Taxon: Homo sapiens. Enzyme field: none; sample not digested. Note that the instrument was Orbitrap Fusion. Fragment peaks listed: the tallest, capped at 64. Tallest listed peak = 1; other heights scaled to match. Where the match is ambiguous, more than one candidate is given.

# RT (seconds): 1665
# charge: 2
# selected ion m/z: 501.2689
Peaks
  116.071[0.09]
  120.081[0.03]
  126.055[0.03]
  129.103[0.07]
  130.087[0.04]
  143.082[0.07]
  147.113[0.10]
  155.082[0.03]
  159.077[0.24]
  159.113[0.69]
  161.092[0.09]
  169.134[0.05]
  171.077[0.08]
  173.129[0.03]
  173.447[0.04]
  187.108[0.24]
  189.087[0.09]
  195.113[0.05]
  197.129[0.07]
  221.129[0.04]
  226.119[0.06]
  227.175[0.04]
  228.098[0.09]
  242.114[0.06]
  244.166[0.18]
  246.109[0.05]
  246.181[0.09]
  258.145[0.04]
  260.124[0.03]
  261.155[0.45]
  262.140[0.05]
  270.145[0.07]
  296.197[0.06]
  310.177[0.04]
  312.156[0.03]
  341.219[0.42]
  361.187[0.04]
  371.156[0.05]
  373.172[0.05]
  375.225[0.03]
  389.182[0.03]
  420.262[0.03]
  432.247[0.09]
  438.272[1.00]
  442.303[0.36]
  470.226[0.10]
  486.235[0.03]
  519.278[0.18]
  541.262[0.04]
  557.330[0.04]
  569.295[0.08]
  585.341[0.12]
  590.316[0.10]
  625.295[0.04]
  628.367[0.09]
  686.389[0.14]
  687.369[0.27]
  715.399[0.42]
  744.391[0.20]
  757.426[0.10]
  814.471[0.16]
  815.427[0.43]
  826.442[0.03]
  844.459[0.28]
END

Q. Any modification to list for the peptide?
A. No, there is none to report.

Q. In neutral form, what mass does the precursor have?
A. The expression (m/z − 1.00728) × 2 evaluates to 1000.523 Da.

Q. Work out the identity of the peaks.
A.
147.113 → y1
262.140 → y2
375.225 → y3
432.247 → y4
519.278 → y5
590.316 → y6
687.369 → y7
744.391 → y8
815.427 → y9
187.108 → b2
258.145 → b3
129.103 → y1-H2O
130.087 → y1-NH3
159.113 → a2
226.119 → int AGP
373.172 → int SGLD
541.262 → int PASGLD

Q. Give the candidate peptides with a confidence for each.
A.
1) SVAGPASGLDK [confident]
Further peaks fit a co-eluting peptide: STVSADPVVK, charge 2, m/z 501.78; its peaks: b2 189.087, y2 246.181, y4 442.303, y5 557.330, y6 628.367, y7 715.399, y8 814.471